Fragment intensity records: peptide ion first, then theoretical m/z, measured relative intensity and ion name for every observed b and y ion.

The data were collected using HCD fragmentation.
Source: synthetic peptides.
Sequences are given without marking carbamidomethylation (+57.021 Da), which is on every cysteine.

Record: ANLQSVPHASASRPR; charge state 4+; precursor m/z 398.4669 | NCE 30
175.1190	1	y1
186.0873	16	b2
272.1717	3	y2
294.4949	8	y8^3+
299.1714	6	b3
326.8458	38	y9^3+
337.1906	2	y6^2+
359.8686	2	y10^3+
372.7092	16	y7^2+
441.2386	20	y8^2+
489.7650	100	y9^2+
539.2993	8	y10^2+
582.8152	34	y11^2+
646.8445	11	y12^2+
673.3740	4	y6
708.8707	2	b14^2+
744.4111	6	y7

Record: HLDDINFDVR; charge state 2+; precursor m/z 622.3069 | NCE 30
175.1190	10	y1
251.1503	57	b2
274.1874	100	y2
366.1772	6	b3
389.2143	2	y3
481.2041	11	b4
536.2827	2	y4
594.2882	6	b5
650.3256	6	y5
708.3311	3	b6
763.4097	11	y6
855.3995	1	b7
878.4366	10	y7
970.4265	17	b8
993.4636	45	y8
1106.5476	23	y9

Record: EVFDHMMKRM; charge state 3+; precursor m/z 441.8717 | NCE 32
150.0583	11	y1
229.1183	2	b2
306.1594	8	y2
348.6713	3	y5^2+
417.2008	100	y6^2+
434.2544	26	y3
474.7143	56	y7^2+
548.2485	69	y8^2+
565.2949	68	y4
597.7827	4	y9^2+
696.3354	82	y5
833.3943	14	y6
948.4212	6	y7

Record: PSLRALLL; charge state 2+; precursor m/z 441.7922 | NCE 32
132.1019	29	y1
185.0921	8	b2
227.6423	2	b4^2+
245.1860	14	y2
263.1608	10	b5^2+
319.7029	44	b6^2+
376.2449	9	b7^2+
454.2773	7	b4
525.3143	20	b5
585.4083	8	y5
638.3984	97	b6
698.4923	27	y6
751.4825	42	b7
785.5244	100	y7

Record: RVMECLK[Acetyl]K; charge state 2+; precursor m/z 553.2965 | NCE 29
147.1128	54	y1
256.1768	1	b2
317.2183	64	y2
338.6489	3	b5^2+
387.2173	6	b3
430.3024	8	y3
480.2437	7	b7^2+
516.2599	24	b4
590.3331	15	y4
676.2905	29	b5
719.3756	4	y5
789.3746	84	b6
850.4161	6	y6
949.4846	7	y7
959.4801	100	b7

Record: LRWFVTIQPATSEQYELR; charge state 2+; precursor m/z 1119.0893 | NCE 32
175.1190	70	y1
270.1924	39	b2
288.2030	100	y2
417.2456	5	y3
456.2718	8	b3
580.3090	5	y4
603.3401	8	b4
702.4086	16	b5
708.3675	43	y5
765.4092	8	b13^2+
803.4563	9	b6
916.5403	20	b7
1025.4899	9	y8
1044.5989	63	b8
1062.5472	6	y17^2+
1096.5270	7	y9
1193.5797	78	y10
1212.6888	7	b10
1313.7365	7	b11
1321.6383	46	y11
1400.7686	6	b12
1434.7223	21	y12
1529.8110	26	b13
1535.7700	39	y13
1634.8384	16	y14
1657.8696	5	b14
1781.9069	10	y15
1949.9756	21	b16
1967.9862	17	y16

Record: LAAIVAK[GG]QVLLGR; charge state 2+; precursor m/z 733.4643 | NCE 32
175.1190	6	y1
185.1284	29	b2
232.1404	26	y2
256.1656	64	b3
345.2245	16	y3
369.2496	20	b4
458.3085	20	y4
464.2903	4	y7^2+
468.3181	6	b5
499.8089	8	y8^2+
539.3552	3	b6
549.3431	9	y9^2+
557.3770	14	y5
605.8851	7	y10^2+
641.4037	5	y11^2+
685.4355	29	y6
781.4930	4	b7
909.5516	2	b8
927.5734	39	y7
998.6105	100	y8
1008.6201	4	b9
1097.6790	93	y9
1121.7041	3	b10
1210.7631	12	y10
1281.8002	10	y11